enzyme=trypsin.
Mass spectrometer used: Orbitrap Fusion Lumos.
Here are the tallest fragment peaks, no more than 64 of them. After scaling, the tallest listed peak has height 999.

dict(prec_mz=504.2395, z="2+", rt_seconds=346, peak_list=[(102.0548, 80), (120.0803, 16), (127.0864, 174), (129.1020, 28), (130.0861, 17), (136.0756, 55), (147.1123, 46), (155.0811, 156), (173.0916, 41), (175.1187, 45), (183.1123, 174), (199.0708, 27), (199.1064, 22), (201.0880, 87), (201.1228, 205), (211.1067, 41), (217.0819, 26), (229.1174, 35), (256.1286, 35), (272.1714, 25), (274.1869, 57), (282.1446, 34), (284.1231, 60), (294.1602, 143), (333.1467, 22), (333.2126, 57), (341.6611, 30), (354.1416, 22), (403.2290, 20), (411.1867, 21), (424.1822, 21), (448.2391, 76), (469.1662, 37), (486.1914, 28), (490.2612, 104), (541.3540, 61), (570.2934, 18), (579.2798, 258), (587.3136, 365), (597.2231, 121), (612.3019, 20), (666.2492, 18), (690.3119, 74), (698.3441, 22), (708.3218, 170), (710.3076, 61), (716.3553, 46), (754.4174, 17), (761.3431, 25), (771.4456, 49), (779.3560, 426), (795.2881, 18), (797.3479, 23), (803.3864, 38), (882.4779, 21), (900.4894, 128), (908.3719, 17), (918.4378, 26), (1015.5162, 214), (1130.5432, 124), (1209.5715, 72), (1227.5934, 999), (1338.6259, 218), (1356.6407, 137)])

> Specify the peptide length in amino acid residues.
Its length is 9 residues.

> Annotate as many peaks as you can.
147.1123  y1
333.2126  y3
448.2391  y4
579.2798  y5
708.3218  y6
779.3560  y7
229.1174  b2
129.1020  y1-H2O
130.0861  y1-NH3
690.3119  y6-H2O
761.3431  y7-H2O
211.1067  b2-H2O
282.1446  b3-H2O
411.1867  b4-H2O
102.0548  a1
201.1228  a2

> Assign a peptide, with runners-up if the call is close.
EVAEMDSVK, probability 0.99

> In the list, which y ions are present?
y1, y3, y4, y5, y6 and y7.